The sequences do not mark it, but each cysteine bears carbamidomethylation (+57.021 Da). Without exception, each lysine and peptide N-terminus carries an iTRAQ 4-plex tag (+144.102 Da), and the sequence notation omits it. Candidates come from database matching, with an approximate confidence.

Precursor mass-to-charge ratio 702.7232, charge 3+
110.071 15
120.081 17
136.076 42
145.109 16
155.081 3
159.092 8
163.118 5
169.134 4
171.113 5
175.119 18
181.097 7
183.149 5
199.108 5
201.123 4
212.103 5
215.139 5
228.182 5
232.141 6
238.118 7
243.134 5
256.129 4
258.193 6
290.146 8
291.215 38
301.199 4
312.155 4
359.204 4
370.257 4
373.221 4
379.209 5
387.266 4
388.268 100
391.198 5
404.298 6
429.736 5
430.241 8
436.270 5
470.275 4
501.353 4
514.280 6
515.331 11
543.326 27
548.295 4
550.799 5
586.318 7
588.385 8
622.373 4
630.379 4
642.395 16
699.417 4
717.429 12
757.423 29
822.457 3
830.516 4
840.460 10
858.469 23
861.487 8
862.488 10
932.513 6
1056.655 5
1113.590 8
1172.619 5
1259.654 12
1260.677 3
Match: LDGLVDTPTGYIESLPK
Reliability: very high
Alternative assignments: -
Formula: C90[13C]6H156N20[15N]2O30 | Bond coverage: 14 of 16 | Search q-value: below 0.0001 | Source protein: Nucleosome assembly protein 1-like 1 (Nap1l1, P28656)
Explained peaks: 388.268: y2, 136.076: Imm-Y, 291.215: y1, 757.423: b6, 543.326: b4, 858.469: b7, 145.109: cleaved tag, 642.395: b5, 717.429: y5, 515.331: a4, 840.460: b7-H2O, 1113.590: b10, 588.385: y4, 430.241: b3, 238.118: PTG-H2O internal, 181.097: TP-H2O internal, 258.193: b1, 243.134: IE internal, 215.139: IE-CO internal, 199.108: TP internal, 171.113: GL internal, 501.353: y3, 699.417: y5-H2O, 373.221: b2, 256.129: PTG internal, 370.257: y2-H2O, 201.123: SL internal, 830.516: y6

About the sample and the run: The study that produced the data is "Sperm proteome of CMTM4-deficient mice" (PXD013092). Sampled organism(s): Mus musculus. Recorded for this sample: material: sperm; itraq mix: Cmtm4 knockout and wild type. Cleaved with trypsin. MS instrument: Q Exactive.